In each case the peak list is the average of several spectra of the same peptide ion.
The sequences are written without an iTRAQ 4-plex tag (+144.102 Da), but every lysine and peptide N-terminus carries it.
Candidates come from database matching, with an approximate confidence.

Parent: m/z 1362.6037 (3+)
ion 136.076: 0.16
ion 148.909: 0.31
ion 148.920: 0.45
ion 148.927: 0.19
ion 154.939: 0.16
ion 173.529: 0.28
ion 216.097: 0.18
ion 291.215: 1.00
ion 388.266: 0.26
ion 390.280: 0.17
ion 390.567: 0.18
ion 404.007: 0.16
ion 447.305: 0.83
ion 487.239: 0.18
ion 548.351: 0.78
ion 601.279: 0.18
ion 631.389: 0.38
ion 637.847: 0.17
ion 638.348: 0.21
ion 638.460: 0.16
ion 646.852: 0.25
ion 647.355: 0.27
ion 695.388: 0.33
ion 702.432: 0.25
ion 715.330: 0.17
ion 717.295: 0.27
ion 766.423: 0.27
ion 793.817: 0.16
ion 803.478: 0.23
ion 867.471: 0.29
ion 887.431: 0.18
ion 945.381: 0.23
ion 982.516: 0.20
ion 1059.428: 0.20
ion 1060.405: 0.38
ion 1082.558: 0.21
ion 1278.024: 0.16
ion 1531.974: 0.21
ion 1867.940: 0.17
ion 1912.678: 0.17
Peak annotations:
291.22: y1 +K
390.28: y2 +V
447.31: y3 +G
548.35: y4 +T
695.39: y5 +M(+15.99)
766.42: y6 +A
867.47: y7 +T
1082.56: y9 +TN
646.85: y11++ +PL
487.24: b3 +NNN
601.28: b4 +N
715.33: b5 +N
1059.43: b8 +NDD
631.39: y5-CH4SO
702.43: y6-CH4SO
803.48: y7-CH4SO
637.85: y11-H2O++
638.35: y11-NH3++
216.10: internal-NT
136.08: imm. Y
647.36: y11++ iso1
Candidate: NNNNNNDDPDNNNNNNSNYNTGTTPLTNTAM(+15.99)TGVK
Assignment confidence: 90%
PTMs: oxidation on M31
Chemical formula: C155[13C]6H253N53[15N]2O68S
Calculated monoisotopic mass: 4084.7893 Da
Bonds covered: 13 of 34

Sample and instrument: The sample is from Plasmodium falciparum. Tandem mass spectra were obtained by HCD.